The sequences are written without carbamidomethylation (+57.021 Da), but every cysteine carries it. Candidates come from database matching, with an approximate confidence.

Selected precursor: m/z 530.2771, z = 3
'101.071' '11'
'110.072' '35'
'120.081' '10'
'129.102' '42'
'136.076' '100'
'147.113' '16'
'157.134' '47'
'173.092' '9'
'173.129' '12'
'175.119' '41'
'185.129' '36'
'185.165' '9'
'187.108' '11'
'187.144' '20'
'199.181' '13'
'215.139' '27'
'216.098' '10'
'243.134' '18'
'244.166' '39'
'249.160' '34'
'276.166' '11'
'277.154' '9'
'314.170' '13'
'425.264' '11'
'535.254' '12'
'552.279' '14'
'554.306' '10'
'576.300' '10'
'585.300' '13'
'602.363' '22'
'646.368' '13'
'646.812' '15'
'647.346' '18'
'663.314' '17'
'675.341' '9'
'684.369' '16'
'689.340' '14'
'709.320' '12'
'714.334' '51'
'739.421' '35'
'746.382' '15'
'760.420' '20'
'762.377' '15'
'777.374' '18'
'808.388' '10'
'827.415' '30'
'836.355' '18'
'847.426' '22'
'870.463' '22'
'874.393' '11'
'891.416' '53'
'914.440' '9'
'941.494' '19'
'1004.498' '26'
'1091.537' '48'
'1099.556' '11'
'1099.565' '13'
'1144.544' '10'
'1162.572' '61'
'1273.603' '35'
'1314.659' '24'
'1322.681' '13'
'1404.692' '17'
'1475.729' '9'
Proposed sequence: LAIEASLNDEEKTR
Reliability: confident
Elemental formula: C66H113N19O26; Error: -0.6 ppm; Backbone bonds with an ion: 9 of 13; Taxon: Trypanosoma brucei; Observed mass: 1587.809 Da
What each peak is:
a2: 157.134
y1: 175.119
b2: 185.129
y2: 276.166
int. AIE: 314.170
y6: 777.374
y7-NH3: 874.393
y7: 891.416
y8: 1004.498
y9: 1091.537
y10: 1162.572
y11-H2O: 1273.603
y12: 1404.692
y13: 1475.729

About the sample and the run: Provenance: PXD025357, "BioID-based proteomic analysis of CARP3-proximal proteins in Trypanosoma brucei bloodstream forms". The sample was obtained from Trypanosoma brucei. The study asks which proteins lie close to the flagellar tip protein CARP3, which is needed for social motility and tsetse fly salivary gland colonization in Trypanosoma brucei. Sample details: material: cells; time: bloodstream form. The digesting enzyme was trypsin. Which instrument? Q Exactive. Fragments with a clear isotope pattern were recalculated as singly charged ions.